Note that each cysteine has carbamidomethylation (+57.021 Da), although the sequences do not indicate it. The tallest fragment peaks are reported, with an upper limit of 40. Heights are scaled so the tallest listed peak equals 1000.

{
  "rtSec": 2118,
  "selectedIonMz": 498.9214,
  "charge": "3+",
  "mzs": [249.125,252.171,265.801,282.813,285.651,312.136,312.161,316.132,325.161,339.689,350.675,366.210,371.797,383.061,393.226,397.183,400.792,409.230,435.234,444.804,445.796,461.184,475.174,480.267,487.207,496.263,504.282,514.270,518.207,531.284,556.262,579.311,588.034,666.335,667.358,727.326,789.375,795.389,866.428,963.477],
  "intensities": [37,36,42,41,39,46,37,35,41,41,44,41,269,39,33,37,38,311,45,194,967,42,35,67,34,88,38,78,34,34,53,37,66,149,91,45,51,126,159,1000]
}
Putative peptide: MTVTVPAEWAPHR
Probability correct: 0.99
Not ruled out: none close
Modified residues: none
Formula: C67H103N19O18S
Explained intensity: 38%
Bonds covered: 5 of 12
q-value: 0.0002
Source protein: Porphyromonas-type peptidyl-arginine deiminase (CCNA_00211, A0A0H3C5E1)
Organism: Caulobacter vibrioides
Neutral mass: 1493.742 Da
Order taken from the database: M1-V5, E8-W9, P11-R13
Interpreted peaks: 963.477: y8, 409.230: y3, 866.428: y7, 795.389: y6, 514.270: b5-H2O, 480.267: y4, 325.161: y5-NH3^2

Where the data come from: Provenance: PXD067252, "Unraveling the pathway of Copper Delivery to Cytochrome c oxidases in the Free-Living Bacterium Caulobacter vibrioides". Species of origin: Caulobacter vibrioides NA1000. Sample details: strain: NA1000; material: whole cells. Enzyme: trypsin. The mass spectrometer used for acquisition was timsTOF Pro.